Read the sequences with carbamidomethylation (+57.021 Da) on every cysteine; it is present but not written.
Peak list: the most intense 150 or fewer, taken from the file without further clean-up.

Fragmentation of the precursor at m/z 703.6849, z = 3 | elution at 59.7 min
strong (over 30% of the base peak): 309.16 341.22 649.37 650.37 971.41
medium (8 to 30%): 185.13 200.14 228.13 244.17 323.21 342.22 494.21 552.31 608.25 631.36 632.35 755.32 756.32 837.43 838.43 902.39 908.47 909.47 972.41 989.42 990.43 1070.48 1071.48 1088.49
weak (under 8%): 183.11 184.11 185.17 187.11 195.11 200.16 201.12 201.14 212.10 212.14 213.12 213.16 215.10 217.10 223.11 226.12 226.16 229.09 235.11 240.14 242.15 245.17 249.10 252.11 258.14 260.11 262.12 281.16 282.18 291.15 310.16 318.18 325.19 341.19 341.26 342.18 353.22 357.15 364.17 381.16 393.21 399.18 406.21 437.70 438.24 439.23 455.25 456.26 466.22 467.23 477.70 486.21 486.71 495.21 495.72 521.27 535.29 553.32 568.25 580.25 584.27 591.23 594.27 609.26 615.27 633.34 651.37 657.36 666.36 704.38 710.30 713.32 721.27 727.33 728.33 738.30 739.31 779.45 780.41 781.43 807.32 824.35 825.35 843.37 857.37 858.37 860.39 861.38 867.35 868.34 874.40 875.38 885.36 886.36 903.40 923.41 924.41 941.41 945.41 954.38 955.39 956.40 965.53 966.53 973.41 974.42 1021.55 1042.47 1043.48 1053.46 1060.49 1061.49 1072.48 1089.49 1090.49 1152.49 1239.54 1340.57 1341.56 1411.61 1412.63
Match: NNQHNFFSVIAGMPPNPPK - very high
Formula: C95H141N27O26S
Monoisotopic mass: 2108.0262 Da
Precursor mass error: +3.2 ppm
Explained intensity: 78%
Backbone bonds with an ion: 16 of 18
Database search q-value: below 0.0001
Precursor neutral mass: 2108.033 Da
Peaks accounted for: 244.17 [y2] | 341.22 [y3] | 228.13 [y4^2+] | 552.31 [y5] | 649.37 [y6] | 325.19 [y6^2+] | 780.41 [y7] | 837.43 [y8] | 908.47 [y9] | 1021.55 [y10] | 229.09 [b2] | 357.15 [b3] | 494.21 [b4] | 608.25 [b5] | 755.32 [b6] | 902.39 [b7] | 989.42 [b8] | 1088.49 [b9] | 226.16 [y2-H2O] | 323.21 [y3-H2O] | 438.24 [y4-NH3] | 535.29 [y5-NH3] | 632.35 [y6-NH3] | 591.23 [b5-NH3] | 738.30 [b6-NH3] | 885.36 [b7-NH3] | 971.41 [b8-H2O] | 486.21 [b8-H2O^2+] | 486.71 [b8-NH3^2+] | 1070.48 [b9-H2O] | 466.22 [a4] | 727.33 [a6] | 1060.49 [a9] | 184.11 [int PN-CO] | 185.13 [int IA] | 185.17 [int VI-CO] | 187.11 [int SV] | 195.11 [int PP] | 212.10 [int PN] | 213.16 [int VI] | 217.10 [int FS-H2O] | 235.11 [int FS] | 242.15 [int IAG] | 252.11 [int HN] | 260.11 [int AGM] | 262.12 [int NF] | 309.16 [int PPN] | 399.18 [int HNF] | 406.21 [int PPNP] | 245.17 [y2 iso1] | 310.16 [int PPN iso1] | 342.22 [y3 iso1] | 495.21 [b4 iso1] | 553.32 [y5 iso1] | 609.26 [b5 iso1] | 633.34 [y6-NH3 iso1] | 650.37 [y6 iso1] | 651.37 [y6 iso2] | 728.33 [a6 iso1] | 739.31 [b6-NH3 iso1] | 756.32 [b6 iso1] | 838.43 [y8 iso1] | 886.36 [b7-NH3 iso1] | 903.40 [b7 iso1] | 909.47 [y9 iso1] | 972.41 [b8-H2O iso1] | 973.41 [b8-H2O iso2] | 990.43 [b8 iso1] | 1061.49 [a9 iso1] | 1071.48 [b9-H2O iso1] | 1072.48 [b9-H2O iso2] | 1089.49 [b9 iso1] | 1090.49 [b9 iso2]

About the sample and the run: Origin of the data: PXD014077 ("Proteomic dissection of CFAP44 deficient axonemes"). The sample was prepared from Leishmania mexicana MHOM/GT/2001/U1103. The sample: strain: MHOM/GT/2001/U1103 Cas9 T7; material: flagellar skeletons (axonemes) of promastigotes; genotype: parental (Cas9 T7); extract: detergent- and salt-insoluble flagellar skeleton fraction. Proteins were proteolysed with trypsin. Acquisition: HCD on Q Exactive.